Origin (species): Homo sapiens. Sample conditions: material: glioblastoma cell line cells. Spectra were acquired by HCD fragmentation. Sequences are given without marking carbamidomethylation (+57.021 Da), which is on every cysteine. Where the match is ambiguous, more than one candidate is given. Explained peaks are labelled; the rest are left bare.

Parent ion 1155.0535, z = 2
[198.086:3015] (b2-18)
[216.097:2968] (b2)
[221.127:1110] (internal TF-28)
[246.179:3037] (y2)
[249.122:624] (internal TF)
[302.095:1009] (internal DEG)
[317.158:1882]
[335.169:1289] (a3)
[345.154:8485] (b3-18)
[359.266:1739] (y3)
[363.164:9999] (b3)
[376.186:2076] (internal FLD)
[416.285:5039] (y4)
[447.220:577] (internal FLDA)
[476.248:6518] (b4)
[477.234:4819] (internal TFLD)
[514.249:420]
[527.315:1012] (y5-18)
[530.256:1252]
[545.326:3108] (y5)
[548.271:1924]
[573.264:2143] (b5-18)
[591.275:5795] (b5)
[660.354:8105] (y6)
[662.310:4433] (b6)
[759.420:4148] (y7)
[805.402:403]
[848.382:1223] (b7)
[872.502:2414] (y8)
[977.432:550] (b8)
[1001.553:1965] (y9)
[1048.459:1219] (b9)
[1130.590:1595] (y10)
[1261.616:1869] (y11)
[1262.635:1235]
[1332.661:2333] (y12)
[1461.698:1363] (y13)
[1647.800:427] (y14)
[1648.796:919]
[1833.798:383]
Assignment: (+43.01)-ATFLDAWEAMEELVDEGLVK, 0.99
PTMs: carbamylation on the N-terminus | Formula: C103H157N23O35S | Share of listed intensity explained: 92% | Bond coverage: 17 of 19 | From protein: Aldo-keto reductase family 1 member B10 (AKR1B10, O60218) | Residues: 136-155 | Order not fixed by the main ion series: A1-T2, V19-K20